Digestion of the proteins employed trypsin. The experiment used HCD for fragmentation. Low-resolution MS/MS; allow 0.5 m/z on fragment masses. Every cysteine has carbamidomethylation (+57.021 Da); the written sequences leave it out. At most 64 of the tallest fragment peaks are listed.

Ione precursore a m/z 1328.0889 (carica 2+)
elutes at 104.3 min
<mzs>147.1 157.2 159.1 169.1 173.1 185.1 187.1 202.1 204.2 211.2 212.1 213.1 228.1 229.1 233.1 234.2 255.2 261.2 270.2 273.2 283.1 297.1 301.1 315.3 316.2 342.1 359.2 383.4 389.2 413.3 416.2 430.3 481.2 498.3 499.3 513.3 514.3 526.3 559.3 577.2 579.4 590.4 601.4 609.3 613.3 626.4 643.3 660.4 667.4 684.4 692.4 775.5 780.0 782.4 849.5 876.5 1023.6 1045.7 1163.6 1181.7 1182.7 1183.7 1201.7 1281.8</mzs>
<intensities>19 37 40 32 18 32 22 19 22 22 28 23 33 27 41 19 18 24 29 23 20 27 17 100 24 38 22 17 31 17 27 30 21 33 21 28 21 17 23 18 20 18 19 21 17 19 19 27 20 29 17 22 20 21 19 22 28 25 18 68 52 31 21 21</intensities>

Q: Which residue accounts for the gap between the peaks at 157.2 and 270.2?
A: With a residue mass of 113.1, leucine or isoleucine (L/I) matches the gap of 113.0.

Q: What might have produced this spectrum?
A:
1. [Carbamyl]-LLNNWDVCADMVGTFTDTEDPAK, probability 85%
2. none of these, probability 15%

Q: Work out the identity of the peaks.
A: 147.1 [y(1)], 315.3 [y(3)], 430.3 [y(4)], 559.3 [y(5)], 660.4 [y(6)], 775.5 [y(7)], 876.5 [y(8)], 1023.6 [y(9)], 1181.7 [y(11)], 157.2 [b(1)], 270.2 [b(2)], 498.3 [b(4)], 684.4 [b(5)], 413.3 [y(4)-NH3], 643.3 [y(6)-NH3], 1163.6 [y(11)-H2O], 481.2 [b(4)-NH3], 667.4 [b(5)-NH3], 782.4 [b(6)-NH3], 159.1 [immonium W], 1182.7 [y(11) iso1]

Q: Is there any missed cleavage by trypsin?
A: No site was missed.

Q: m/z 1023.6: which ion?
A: At m/z 1023.6 the ion is y(9), which denotes the last 9 residues (FTDTEDPAK), charge 1+.

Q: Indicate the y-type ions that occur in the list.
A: y1, y3, y4, y5, y6, y7, y8, y9 and y11.